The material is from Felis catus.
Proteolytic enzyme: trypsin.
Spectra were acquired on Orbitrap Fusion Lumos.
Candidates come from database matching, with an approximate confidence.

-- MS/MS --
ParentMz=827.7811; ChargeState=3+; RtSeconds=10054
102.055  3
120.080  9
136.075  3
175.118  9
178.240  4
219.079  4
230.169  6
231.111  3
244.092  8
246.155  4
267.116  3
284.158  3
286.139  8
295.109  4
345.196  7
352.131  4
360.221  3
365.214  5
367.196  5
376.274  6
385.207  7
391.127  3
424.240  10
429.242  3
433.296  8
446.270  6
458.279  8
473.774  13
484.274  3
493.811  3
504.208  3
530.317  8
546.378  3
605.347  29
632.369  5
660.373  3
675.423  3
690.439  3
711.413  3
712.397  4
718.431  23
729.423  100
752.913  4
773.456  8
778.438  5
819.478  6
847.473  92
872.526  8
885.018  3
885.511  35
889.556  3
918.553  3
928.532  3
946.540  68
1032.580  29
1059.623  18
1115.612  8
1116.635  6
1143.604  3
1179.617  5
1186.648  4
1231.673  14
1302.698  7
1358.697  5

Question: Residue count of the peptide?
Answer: 21 residues.

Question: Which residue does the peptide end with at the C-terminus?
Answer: R = arginine.

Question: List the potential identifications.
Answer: [TMT6plex]-DLFLEVLGDAM[Oxidation]FGVPSVTVAR
Confidence: 99%

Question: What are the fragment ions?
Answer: 102.055 is Imm-E, 120.080 is Imm-F, 175.118 is y1, 219.079 is int AM[Oxidation], 230.169 is cleaved tag, 244.092 is int GDA, 246.155 is y2, 267.116 is int M[Oxidation]F-CO, 284.158 is int VPS, 286.139 is int LGD, 295.109 is int M[Oxidation]F, 345.196 is b1, 352.131 is int M[Oxidation]FG, 365.214 is y7^2, 385.207 is int VLGD, 391.127 is int GDAM[Oxidation], 429.242 is y4-NH3, 446.270 is y4, 458.279 is b2, 484.274 is int PSVTV, 605.347 is b3, 632.369 is y6, 690.439 is a4, 711.413 is y7-H2O, 712.397 is y7-NH3, 718.431 is b4, 729.423 is y7, 819.478 is a5, 847.473 is b5, 885.511 is y9, 928.532 is b6-H2O, 946.540 is b6, 1032.580 is y10, 1059.623 is b7, 1115.612 is y11-CH4SO, 1116.635 is b8, 1179.617 is y11, 1186.648 is y12-CH4SO, 1231.673 is b9, 1302.698 is b10, 1358.697 is y14-CH4SO